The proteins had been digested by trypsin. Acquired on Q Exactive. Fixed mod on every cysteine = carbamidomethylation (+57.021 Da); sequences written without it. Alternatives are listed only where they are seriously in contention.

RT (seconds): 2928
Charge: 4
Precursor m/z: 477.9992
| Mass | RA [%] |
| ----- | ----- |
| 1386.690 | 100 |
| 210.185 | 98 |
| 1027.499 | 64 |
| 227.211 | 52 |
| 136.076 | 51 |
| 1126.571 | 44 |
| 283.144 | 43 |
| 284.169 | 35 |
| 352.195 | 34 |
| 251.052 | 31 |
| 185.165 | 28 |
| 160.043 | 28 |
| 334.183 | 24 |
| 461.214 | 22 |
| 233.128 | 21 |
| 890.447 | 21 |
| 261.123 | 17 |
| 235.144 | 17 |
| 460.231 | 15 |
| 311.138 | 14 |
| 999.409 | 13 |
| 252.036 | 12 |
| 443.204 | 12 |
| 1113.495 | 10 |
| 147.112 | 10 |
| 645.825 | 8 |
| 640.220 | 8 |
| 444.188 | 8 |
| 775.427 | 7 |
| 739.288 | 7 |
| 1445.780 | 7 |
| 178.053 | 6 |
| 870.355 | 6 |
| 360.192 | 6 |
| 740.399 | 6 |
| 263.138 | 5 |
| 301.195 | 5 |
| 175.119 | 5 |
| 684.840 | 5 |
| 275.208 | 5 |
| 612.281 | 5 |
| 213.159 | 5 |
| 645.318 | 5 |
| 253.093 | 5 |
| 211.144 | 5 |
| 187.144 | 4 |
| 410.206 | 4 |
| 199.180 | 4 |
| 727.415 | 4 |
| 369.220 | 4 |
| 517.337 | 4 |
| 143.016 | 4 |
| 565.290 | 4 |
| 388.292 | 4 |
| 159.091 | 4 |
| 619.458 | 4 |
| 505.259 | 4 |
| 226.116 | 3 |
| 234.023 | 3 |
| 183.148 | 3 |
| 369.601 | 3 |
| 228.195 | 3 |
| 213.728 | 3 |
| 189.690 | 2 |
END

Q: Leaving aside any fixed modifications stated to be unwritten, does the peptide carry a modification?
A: No, none to report.

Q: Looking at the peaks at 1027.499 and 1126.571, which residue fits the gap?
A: The interval measures 99.072 and matches valine (V), residue mass 99.068.

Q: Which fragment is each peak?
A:
147.11  y1
275.21  y2
388.29  y3
517.34  y4
775.43  y6
890.45  y7
1027.50  y8
1126.57  y9
645.32  y10^2
1386.69  y11
311.14  b2
410.21  b3
684.84  y11-18^2
283.14  a2
360.19  PYV internal
612.28  PYVHD internal
136.08  immonium Y

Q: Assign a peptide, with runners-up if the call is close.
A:
1) FYVIPYVHDEEELKK (high)

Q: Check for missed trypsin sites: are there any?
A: 1 left uncut: after K14.